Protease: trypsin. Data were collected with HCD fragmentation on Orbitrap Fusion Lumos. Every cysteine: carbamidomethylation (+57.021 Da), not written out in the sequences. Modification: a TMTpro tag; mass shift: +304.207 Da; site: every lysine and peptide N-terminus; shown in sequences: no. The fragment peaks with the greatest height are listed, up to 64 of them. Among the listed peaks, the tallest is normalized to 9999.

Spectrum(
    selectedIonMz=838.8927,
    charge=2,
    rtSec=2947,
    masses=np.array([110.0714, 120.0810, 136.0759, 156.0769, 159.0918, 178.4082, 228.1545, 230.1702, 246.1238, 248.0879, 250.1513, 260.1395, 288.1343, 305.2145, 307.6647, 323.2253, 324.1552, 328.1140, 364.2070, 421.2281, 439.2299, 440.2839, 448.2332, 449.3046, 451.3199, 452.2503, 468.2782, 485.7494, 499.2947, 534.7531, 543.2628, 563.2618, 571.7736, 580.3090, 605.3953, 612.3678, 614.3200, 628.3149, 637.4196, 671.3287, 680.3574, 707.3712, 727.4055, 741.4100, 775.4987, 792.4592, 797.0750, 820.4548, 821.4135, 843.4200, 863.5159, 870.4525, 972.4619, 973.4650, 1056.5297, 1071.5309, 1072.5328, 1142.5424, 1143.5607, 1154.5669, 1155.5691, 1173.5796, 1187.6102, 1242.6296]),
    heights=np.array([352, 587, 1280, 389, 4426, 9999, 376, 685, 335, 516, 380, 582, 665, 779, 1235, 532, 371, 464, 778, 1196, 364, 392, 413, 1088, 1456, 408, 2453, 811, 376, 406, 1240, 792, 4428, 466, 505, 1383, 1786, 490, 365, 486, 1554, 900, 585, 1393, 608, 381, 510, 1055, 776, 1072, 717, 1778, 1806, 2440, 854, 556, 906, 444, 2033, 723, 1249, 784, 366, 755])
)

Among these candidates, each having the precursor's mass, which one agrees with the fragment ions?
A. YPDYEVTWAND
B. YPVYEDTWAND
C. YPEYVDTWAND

A, namely YPDYEVTWAND. Count the b and y ions that match: 6 for A, 3 for B and 3 for C.

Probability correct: 99%
Ion assignments: 159.0918 (Imm-W), 468.2782 (b1), 972.4619 (b5), 680.3574 (b3), 136.0759 (Imm-Y), 843.4200 (b4), 305.2145 (intact tag), 1154.5669 (b7-H2O), 1071.5309 (b6), 248.0879 (y2), 440.2839 (a1)